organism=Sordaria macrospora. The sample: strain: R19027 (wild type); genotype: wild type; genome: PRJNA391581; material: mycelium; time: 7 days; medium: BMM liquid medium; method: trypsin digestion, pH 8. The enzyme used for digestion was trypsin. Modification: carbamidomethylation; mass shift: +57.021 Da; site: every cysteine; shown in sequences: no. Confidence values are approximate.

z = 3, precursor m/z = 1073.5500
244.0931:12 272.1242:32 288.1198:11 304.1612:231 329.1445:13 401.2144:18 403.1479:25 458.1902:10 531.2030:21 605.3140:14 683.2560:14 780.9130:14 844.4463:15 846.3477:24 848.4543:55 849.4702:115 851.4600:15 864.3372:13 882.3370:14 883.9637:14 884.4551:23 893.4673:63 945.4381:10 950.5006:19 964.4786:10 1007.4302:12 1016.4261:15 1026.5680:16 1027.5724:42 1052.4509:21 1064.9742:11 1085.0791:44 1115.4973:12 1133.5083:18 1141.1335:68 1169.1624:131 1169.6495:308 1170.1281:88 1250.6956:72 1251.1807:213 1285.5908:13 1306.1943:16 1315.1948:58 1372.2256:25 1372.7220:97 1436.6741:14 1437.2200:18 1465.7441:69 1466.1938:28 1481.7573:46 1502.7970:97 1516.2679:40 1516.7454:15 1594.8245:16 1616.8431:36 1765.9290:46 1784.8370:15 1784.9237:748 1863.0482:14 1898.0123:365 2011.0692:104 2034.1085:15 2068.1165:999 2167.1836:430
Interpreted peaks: y2 +ER at 304.1612, y10^2 at 605.3140, y13 +PPV at 1502.7970, y15 +GG at 1616.8431, y16^2 +A at 844.4463, y17 +P at 1784.9237, y18 +L at 1898.0123, y20 +GI at 2068.1165, y21 +V at 2167.1836, y23^2 +GL at 1169.1624, y24^2 +Y at 1250.6956, y26^2 +DQ at 1372.2256, b8 at 882.3370, b10 +GL at 1052.4509, y17-H2O^2 at 883.9637, y17-NH3^2 at 884.4551, y25-NH3^2 at 1306.1943, b3-H2O at 272.1242, b4-H2O at 329.1445, b5-H2O at 458.1902, b8-H2O at 864.3372, b11-H2O at 1133.5083, int(DQ) at 244.0931, int(TGE) at 288.1198, int(TGED) at 403.1479
Best hit: STTGEDQYGLVGILPAGGPPVTTAVYVRDER [probable, 90%]
Formula: C141H224N38O48 | Theoretical neutral mass: 3217.6255 Da | Mass error: +0.8 ppm | Explained intensity: 65% | Cleavages seen: 12 of 30 | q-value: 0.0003 | Source protein: APP protein (app, Q50JB7) | Organism: Sordaria macrospora